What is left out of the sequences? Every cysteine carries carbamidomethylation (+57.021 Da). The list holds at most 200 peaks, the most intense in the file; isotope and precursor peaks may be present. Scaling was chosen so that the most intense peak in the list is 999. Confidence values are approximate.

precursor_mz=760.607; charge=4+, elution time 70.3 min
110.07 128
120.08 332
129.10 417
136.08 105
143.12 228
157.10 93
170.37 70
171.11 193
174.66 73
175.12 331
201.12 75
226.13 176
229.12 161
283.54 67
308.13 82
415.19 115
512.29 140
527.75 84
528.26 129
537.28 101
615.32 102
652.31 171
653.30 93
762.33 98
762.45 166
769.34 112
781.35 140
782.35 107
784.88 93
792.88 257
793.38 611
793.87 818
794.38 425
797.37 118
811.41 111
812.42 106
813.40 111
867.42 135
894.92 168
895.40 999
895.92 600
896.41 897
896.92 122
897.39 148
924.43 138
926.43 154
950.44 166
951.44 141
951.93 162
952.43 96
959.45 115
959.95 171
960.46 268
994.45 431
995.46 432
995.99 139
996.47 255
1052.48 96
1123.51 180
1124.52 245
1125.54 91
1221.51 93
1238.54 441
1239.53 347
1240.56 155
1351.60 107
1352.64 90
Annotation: imm(H) (110.07); imm(F) (120.08); a2+ (129.10); b2+ (157.10); y1+ (175.12); y4+ (512.29); y13++ (792.88); y7+ (811.41); y15++ (894.92); b16-NH3++ (897.39); b8+ (924.43); y8+ (926.43); y16-NH3++ (950.44); y17++ (994.45); b9+ (1052.48); b10+ (1123.51); b10+ M+1 (1124.52)
Top candidate: GVMEHLEQQAQGFPEEFRDSPDVTHR
Conf.: highly likely
Modifications: none
Chemical formula: C130H195N39O44S
Intensity explained: 25%
Bonds covered: 10 of 25
Protein match: Spectrin beta chain, erythrocytic (SPTB, P11277)
Protein positions: 797-822
Organism: Homo sapiens
Observed mass: 3038.399 Da

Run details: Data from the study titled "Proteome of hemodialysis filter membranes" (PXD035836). The sample was obtained from Homo sapiens. Sample conditions: material: hemodialysis membrane eluate; clinical group: end stage renal disease; treatment: hemodialysis; extract: chaotropic buffer elution; time: day 9; method: Orbitrap Exploris 480 with FAIMS. Enzyme: trypsin. The method of fragmentation was HCD.